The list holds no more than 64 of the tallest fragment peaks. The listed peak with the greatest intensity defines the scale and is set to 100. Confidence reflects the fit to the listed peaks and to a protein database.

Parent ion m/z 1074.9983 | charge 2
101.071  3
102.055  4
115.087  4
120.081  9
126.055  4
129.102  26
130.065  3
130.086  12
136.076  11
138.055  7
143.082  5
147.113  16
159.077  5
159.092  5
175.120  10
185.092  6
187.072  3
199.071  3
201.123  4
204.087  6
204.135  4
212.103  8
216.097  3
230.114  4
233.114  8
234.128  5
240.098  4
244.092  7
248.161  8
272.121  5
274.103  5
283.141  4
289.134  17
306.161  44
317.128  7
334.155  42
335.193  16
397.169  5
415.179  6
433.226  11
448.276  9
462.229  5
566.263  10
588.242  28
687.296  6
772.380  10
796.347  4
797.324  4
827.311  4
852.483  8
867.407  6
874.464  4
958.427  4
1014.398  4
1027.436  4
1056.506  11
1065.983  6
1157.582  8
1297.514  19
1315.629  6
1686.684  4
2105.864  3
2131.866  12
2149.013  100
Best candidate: unassigned

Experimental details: Organism: Homo sapiens. Sample conditions: strain: HCT116 RAD21-mAID-mClover OsTIR1; material: chromatin-bound protein immunoprecipitate. Enzyme used for proteolysis: trypsin. Analysis was carried out on Q Exactive. Fragments with a clear isotope pattern were recalculated as singly charged ions.